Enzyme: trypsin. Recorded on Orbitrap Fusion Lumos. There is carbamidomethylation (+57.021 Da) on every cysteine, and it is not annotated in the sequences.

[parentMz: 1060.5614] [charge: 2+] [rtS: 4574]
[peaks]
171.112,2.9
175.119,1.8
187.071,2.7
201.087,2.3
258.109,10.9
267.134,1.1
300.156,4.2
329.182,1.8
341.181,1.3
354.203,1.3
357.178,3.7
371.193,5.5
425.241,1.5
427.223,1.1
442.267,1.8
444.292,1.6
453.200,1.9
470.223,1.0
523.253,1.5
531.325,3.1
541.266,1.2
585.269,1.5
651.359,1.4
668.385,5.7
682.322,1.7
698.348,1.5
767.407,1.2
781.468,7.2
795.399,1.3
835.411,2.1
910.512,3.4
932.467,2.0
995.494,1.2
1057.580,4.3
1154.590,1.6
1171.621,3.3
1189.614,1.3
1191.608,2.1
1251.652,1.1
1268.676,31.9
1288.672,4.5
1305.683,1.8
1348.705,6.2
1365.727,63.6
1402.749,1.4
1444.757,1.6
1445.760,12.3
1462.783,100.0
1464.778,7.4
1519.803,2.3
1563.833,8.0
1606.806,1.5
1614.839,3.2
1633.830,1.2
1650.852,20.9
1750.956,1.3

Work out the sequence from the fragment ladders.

Neutral precursor mass: 2119.108 Da, from m/z 1060.5614 at charge 2+.

We read the y series from the C-terminus, starting from water plus a proton (19.018):
y1 175.119: +156.101 = R
y ion 444.292: +269.173 = possibly L/I + R (order not shown)
y ion 531.325: +87.033 = S
y ion 668.385: +137.060 = H
y ion 781.468: +113.083 = L/I
y ion 910.512: +129.044 = E
y ion 1057.580: +147.068 = F
y ion 1171.621: +114.041 = N
y ion 1268.676: +97.055 = P
y ion 1365.727: +97.051 = P
y ion 1462.783: +97.056 = P
y ion 1563.833: +101.050 = T
y ion 1650.852: +87.019 = S
Subtract the last y ion from the whole peptide (MH+): 469.26 = residues left unassigned

b ladder (N-terminus first), start = proton (1.007):
b2 171.112: +170.105 = possibly A + V, or G + L/I (order not shown)
b3 300.156: +129.044 = E
b4 371.193: +71.037 = A

Given the precursor mass, the b ion at 371.193 and the y ion at 1650.852 break bonds that are 99.08 apart: V

That gives {170.105}EAVSTPPPNFELHS{269.173}R; these steps do not settle the rest. Mass does not tell L from I, so L stands for either.

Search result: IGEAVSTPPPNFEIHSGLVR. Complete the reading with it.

170.105 = IG (calculated 170.106)
269.173 = GLV (calculated 269.174)
Calculated mass 2119.106 Da; observed 2119.108 Da.

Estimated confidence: 99%
Explained peaks: {"171.112": "b2", "175.119": "y1", "187.071": "int. GE", "201.087": "int. EA", "258.109": "int. GEA", "300.156": "b3", "357.178": "int. GEAV", "371.193": "b4", "444.292": "y4", "531.325": "y5", "585.269": "int. PPNFE", "651.359": "y6-NH3", "668.385": "y6", "682.322": "int. PPPNFE", "698.348": "int. PPNFEI", "781.468": "y7", "795.399": "b15²⁺", "910.512": "y8", "1057.580": "y9", "1154.590": "y10-NH3", "1171.621": "y10", "1251.652": "y11-NH3", "1268.676": "y11", "1348.705": "y12-NH3", "1365.727": "y12", "1445.760": "y13-NH3", "1462.783": "y13", "1563.833": "y14", "1633.830": "y15-NH3", "1650.852": "y15"}